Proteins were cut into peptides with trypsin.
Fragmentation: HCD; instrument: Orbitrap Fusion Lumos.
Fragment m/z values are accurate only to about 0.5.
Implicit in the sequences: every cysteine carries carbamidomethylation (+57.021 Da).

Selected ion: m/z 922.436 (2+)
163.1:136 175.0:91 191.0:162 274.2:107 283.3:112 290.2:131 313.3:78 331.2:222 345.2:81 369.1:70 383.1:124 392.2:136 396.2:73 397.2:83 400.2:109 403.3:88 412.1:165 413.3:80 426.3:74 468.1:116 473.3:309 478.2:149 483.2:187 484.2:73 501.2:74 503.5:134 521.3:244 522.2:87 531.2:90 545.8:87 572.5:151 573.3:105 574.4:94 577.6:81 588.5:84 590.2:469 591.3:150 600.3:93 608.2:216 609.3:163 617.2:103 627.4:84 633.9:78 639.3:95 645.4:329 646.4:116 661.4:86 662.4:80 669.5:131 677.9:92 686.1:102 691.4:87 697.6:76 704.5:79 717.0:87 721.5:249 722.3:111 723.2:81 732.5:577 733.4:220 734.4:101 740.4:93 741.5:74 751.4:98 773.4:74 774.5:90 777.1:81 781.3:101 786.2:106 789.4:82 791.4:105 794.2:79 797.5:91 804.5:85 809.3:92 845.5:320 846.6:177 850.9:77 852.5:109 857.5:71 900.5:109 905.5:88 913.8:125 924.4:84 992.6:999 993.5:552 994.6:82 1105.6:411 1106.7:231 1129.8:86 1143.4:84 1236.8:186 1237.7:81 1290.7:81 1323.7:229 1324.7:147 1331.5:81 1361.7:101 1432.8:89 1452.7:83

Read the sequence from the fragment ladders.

For precursor m/z 922.436 and charge 2+: neutral mass 1842.857 Da.

y series, C-terminal end first, starting from the mass of water plus a proton (19.018):
y1 175.0: +156.0 = R
y2 274.2: +99.2 = V
y3 345.2: +71.0 = A
y? 473.3: +128.1 = a gap that may be K/Q, or A + G (this step gives no order)
y? 588.5: +115.2 = D
y? 645.4: +56.9 = G
y? 732.5: +87.1 = S
y? 845.5: +113.0 = L/I
y? 992.6: +147.1 = F
y? 1105.6: +113.0 = L/I
y? 1236.8: +131.2 = M
y? 1323.7: +86.9 = S
y? 1452.7: +129.0 = E
From: last y ion; to: whole peptide (MH+); difference: 391.2 = a stretch of undetermined residues

From the N-terminus, the b series, with one proton (1.007) as its origin:
b? 191.0: +190.0 = a stretch of undetermined residues
b? 392.2: +201.2 = a gap that may be N + S (this step gives no order)
b? 521.3: +129.1 = E
b? 608.2: +86.9 = S
b? 852.5: +244.3 = a gap that may be D + E, or F + P, or L/I + M, or M(+15.99) + P (this step gives no order)

From these steps alone: {190.0}{201.2}ESMLFLSGD{128.1}AVR. L stands for leucine or isoleucine, which have the same mass.

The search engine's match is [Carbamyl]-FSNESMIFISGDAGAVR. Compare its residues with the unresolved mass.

190.0: [Carbamyl]-F, 190.074 by calculation
201.2: SN, 201.075 by calculation
128.1: AG, 128.059 by calculation
Peptide mass: 1842.857 Da (calculated).

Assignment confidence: good
Identified fragments:
- y_10, 992.6
- y_8, 732.5
- y_10 isotope, 993.5
- b_5-H2O, 590.2
- y_11, 1105.6
- y_7, 645.4
- y_9, 845.5
- y_5, 473.3
- b_4, 521.3
- y_11 isotope, 1106.7
- y_13, 1323.7
- y_8 isotope, 733.4
- b_5, 608.2
- y_12, 1236.8
- y_9 isotope, 846.6
- b_1, 191.0
- y_13 isotope, 1324.7
- a_1, 163.1
- b_3, 392.2
- y_7 isotope, 646.4
- b_7, 852.5
- y_2, 274.2
- y_1, 175.0
- b_4 isotope, 522.2
- y_6, 588.5
- y_14, 1452.7
- y_12 isotope, 1237.7
- y_3, 345.2